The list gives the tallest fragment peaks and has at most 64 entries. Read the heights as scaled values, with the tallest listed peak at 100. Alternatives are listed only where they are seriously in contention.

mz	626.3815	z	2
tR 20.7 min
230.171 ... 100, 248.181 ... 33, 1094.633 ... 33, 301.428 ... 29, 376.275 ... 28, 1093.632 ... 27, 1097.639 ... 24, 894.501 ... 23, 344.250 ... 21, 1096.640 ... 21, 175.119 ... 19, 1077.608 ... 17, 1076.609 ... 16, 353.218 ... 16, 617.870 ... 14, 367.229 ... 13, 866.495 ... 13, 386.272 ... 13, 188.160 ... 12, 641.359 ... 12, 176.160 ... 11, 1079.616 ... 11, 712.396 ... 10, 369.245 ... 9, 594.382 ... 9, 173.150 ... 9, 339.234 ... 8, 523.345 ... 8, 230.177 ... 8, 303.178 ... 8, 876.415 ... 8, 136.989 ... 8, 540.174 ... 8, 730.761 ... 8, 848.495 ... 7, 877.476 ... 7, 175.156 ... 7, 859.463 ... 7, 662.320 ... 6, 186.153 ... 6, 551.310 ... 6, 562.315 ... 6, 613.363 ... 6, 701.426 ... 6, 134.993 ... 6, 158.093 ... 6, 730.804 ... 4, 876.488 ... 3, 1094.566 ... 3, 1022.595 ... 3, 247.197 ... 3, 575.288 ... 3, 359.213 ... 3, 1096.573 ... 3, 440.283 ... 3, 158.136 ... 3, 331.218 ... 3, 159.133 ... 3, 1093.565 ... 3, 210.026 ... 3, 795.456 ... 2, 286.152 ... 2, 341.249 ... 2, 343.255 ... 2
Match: (tmt)-RASNAFK(tmt)
Confidence in the match: confident
Modifications: a TMT 6/10/11-plex tag on the N-terminus and a TMT 6/10/11-plex tag on K7
Calculated mass: 1250.7501 Da
Precursor mass error: -1.3 ppm
Explained intensity: 31%
Bond coverage: 5 of 6
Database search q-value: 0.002
Precursor neutral mass: 1250.748 Da
Residues the ladder does not order: S3-N4
Labelled peaks:
230.171 ... 100 "whole tag", 248.181 ... 33 "unknown", 1094.633 ... 33 "unknown", 301.428 ... 29 "unknown", 376.275 ... 28 "y1", 1093.632 ... 27 "unknown", 1097.639 ... 24 "unknown", 894.501 ... 23 "unknown", 344.250 ... 21 "unknown", 1096.640 ... 21 "unknown", 175.119 ... 19 "unknown", 1077.608 ... 17 "unknown", 1076.609 ... 16 "unknown", 353.218 ... 16 "unknown", 617.870 ... 14 "p-NH3²⁺", 367.229 ... 13 "unknown", 866.495 ... 13 "y6", 386.272 ... 13 "b1", 188.160 ... 12 "unknown", 641.359 ... 12 "b4-NH3", 176.160 ... 11 "unknown", 1079.616 ... 11 "unknown", 712.396 ... 10 "b5-NH3", 369.245 ... 9 "unknown", 594.382 ... 9 "y3", 173.150 ... 9 "unknown", 339.234 ... 8 "unknown", 523.345 ... 8 "y2", 230.177 ... 8 "unknown", 303.178 ... 8 "unknown", 876.415 ... 8 "unknown", 136.989 ... 8 "unknown", 540.174 ... 8 "unknown", 730.761 ... 8 "unknown", 848.495 ... 7 "a6", 877.476 ... 7 "unknown", 175.156 ... 7 "unknown", 859.463 ... 7 "b6-NH3", 662.320 ... 6 "unknown", 186.153 ... 6 "unknown", 551.310 ... 6 "unknown", 562.315 ... 6 "unknown", 613.363 ... 6 "unknown", 701.426 ... 6 "unknown", 134.993 ... 6 "unknown", 158.093 ... 6 "unknown", 730.804 ... 4 "unknown", 876.488 ... 3 "b6", 1094.566 ... 3 "unknown", 1022.595 ... 3 "unknown", 247.197 ... 3 "unknown", 575.288 ... 3 "unknown", 359.213 ... 3 "unknown", 1096.573 ... 3 "unknown", 440.283 ... 3 "b2-NH3", 158.136 ... 3 "unknown", 331.218 ... 3 "unknown", 159.133 ... 3 "unknown", 1093.565 ... 3 "unknown", 210.026 ... 3 "unknown", 795.456 ... 2 "y5", 286.152 ... 2 "unknown", 341.249 ... 2 "unknown", 343.255 ... 2 "unknown"

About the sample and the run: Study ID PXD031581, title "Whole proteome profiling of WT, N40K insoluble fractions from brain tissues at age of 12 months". The sample under study is from Mus musculus. The sample: run type: fraction series; material: hippocampus; time: 12 months of age; extract: RIPA-insoluble fraction (8 M urea, 2% SDS); tmt mix: wild type and N40K transgenic; fraction: 15. Enzymatic digestion was performed using trypsin. Instrument = Q Exactive HF; fragmentation = HCD.